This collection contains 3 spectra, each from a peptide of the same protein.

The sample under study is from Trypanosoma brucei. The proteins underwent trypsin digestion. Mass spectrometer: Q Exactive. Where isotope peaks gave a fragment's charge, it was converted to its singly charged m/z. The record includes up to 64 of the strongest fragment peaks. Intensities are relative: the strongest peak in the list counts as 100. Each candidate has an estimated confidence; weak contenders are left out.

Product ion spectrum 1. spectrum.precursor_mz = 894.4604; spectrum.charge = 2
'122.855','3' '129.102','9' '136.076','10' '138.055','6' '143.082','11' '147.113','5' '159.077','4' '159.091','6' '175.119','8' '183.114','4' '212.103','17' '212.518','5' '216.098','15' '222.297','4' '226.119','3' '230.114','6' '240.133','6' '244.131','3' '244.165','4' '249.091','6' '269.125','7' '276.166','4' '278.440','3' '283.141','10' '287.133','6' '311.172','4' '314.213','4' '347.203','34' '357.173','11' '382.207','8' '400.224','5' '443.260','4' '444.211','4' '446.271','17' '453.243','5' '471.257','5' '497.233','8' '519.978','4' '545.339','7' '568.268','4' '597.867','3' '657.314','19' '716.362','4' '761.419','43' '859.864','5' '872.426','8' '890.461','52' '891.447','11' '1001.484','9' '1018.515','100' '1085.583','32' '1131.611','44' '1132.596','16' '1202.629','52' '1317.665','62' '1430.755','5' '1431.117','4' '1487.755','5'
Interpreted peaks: 175.119: y1 +R | 276.166: y2 +T | 347.203: y3 +A | 446.271: y4 +V | 545.339: y5 +V | 761.419: y7 +SE | 890.461: y8 +E | 1018.515: y9 +Q | 1131.611: y10 +L | 1202.629: y11 +A | 1317.665: y12 +D | 1430.755: y13 +L | 1487.755: y14 +G | 143.082: b2 +AA | 230.114: b3 +S | 471.257: b6 +AGL | 657.314: b8 +DA | 1001.484: y9-NH3 | 212.103: b3-H2O | 283.141: b4-H2O | 453.243: b6-H2O | 568.268: b7-H2O | 443.260: a6 | 159.077: internal-AS | 216.098: internal-SAG | 287.133: internal-ASAG
Top hit: AASAGLDALQESEVVATR
Reliability: near certain, 99%

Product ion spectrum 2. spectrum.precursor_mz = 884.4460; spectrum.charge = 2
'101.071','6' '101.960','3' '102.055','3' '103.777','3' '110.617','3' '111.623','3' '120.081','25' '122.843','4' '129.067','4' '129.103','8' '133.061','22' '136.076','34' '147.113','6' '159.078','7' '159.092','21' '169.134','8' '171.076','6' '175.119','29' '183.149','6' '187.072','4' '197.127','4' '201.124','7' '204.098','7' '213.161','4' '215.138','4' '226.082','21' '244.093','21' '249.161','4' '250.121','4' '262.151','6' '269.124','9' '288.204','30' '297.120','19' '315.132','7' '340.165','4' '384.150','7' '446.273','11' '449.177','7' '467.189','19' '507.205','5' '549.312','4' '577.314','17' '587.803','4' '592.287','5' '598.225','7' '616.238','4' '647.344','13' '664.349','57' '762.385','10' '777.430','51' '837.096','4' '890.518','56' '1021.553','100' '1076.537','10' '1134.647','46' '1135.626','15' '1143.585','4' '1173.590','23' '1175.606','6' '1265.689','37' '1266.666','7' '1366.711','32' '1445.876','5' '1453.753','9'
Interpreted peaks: 175.119: y1 +R | 262.151: y2 +S | 446.273: y4 +AL | 577.314: y5 +M | 664.349: y6 +S | 777.430: y7 +L | 890.518: y8 +L | 1021.553: y9 +M | 1134.647: y10 +L | 1265.689: y11 +M | 1366.711: y12 +T | 1453.753: y13 +S | 244.093: b2 +EN | 315.132: b3 +A | 226.082: b2-H2O | 297.120: b3-H2O | 384.150: b4-H2O | 616.238: b6-H2O | 102.055: a1 | 159.078: internal-AS | 201.124: internal-LS
Top hit: ENASTMLMLLSMALSR
Reliability: near certain, 99%

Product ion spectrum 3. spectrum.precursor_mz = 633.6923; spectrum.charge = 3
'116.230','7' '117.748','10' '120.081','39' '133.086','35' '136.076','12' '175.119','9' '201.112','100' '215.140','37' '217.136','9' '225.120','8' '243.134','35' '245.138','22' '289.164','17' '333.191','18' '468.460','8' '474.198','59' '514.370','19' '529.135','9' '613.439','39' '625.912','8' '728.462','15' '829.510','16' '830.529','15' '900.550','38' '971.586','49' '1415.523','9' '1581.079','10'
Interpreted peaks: 175.119: y1 +R | 514.370: y4 +LLL | 613.439: y5 +V | 728.462: y6 +D | 829.510: y7 +T | 900.550: y8 +A | 971.586: y9 +A | 243.134: b2 +EI | 225.120: b2-H2O | 215.140: a2 | 474.198: internal-PFND | 120.081: F immonium
Top hit: EIIPFNDVAATDVLLLR
Reliability: near certain, 99%

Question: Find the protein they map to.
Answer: Uncharacterized protein (Tb09.211.3140, Q38DJ1).

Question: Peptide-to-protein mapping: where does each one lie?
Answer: AASAGLDALQESEVVATR (129-146), ENASTMLMLLSMALSR (694-709), EIIPFNDVAATDVLLLR (909-925).

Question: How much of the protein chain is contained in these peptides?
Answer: Coverage by residue: 51 of 995 (5%).